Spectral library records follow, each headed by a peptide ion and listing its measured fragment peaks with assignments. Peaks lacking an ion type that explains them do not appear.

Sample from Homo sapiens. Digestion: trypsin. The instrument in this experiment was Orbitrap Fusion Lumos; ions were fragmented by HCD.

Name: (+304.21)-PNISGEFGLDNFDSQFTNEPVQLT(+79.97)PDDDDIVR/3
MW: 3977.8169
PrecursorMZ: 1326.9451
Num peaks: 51
120.080 7 imm(F)
169.133 10 int(PV-CO)
175.118 15 y1
197.128 6 int(PV)
216.097 5 int(SQ)
244.092 4 int(NE)
274.186 7 y2
305.214 3 tag ion
325.186 24 int(PVQ)
345.139 4 int(TNE)
387.271 15 y3
438.270 4 int(PVQL)
492.208 4 int(FTNE)
502.297 12 y4
516.309 12 b2
570.779 3 y10-H3PO4^2
601.398 11 a3
617.324 15 y5
629.393 25 b3
716.425 20 b4
732.350 20 y6
732.868 9 y13-H3PO4^2
773.446 8 b5
781.857 4 y13^2
830.350 4 y7-NH3
847.376 4 y7
874.494 5 a6
902.488 40 b6
926.417 6 y8-H2O
944.429 100 y8
1021.561 4 a7
1027.466 51 y17^2
1049.556 30 b7
1106.577 22 b8
1107.432 6 y9-H2O
1125.440 5 y9
1140.549 27 y10-H3PO4
1191.668 4 a9
1219.662 21 b9
1238.525 5 y10
1268.609 7 y11-H3PO4
1334.688 16 b10
1349.559 10 y11-NH3
1448.728 11 b11
1464.727 35 y13-H3PO4
1562.705 12 y13
1593.771 4 y14-H3PO4
1595.797 7 b12
1710.824 9 b13
1797.857 3 b14
1808.859 4 y16-H3PO4
ID confidence: 99%